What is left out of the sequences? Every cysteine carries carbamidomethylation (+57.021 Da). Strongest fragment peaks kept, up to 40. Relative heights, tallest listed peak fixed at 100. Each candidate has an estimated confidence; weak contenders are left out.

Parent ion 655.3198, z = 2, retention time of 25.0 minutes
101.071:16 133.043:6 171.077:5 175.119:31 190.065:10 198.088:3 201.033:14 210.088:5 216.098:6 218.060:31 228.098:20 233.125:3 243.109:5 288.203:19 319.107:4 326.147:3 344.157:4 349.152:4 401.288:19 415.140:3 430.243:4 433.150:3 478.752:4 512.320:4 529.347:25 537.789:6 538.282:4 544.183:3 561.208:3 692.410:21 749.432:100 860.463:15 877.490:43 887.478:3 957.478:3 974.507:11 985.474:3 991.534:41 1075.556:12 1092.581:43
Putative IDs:
* GCTNQGYQLLR | 99%
PTMs: only the fixed ones
Molecular formula: C54H88N18O18S
Calculated monoisotopic mass: 1308.6245 Da
Bond coverage: 9 of 10
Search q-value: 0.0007
Organism: Mus musculus
Termini: one end was not made by the enzyme
Assignments:
* 175.12 = y1
* 288.20 = y2
* 401.29 = y3
* 529.35 = y4
* 692.41 = y5
* 749.43 = y6
* 877.49 = y7
* 991.53 = y8
* 1092.58 = y9
* 218.06 = b2
* 319.11 = b3
* 433.15 = b4
* 561.21 = b5
* 512.32 = y4-NH3
* 860.46 = y7-NH3
* 974.51 = y8-NH3
* 1075.56 = y9-NH3
* 537.79 = y9-H2O++
* 538.28 = y9-NH3++
* 415.14 = b4-H2O
* 544.18 = b5-NH3
* 190.07 = a2
* 198.09 = int. TN-H2O
* 216.10 = int. TN
* 243.11 = int. NQ
* 326.15 = int. TNQ-H2O
* 344.16 = int. TNQ
* 349.15 = int. QGY
* 101.07 = imm Q
* 133.04 = imm C(cam)

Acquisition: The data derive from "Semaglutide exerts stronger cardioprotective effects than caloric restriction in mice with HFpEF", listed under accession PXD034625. The material is from Mus musculus. Sample details: material: blood plasma. Proteolysis: trypsin. Fragmentation = HCD.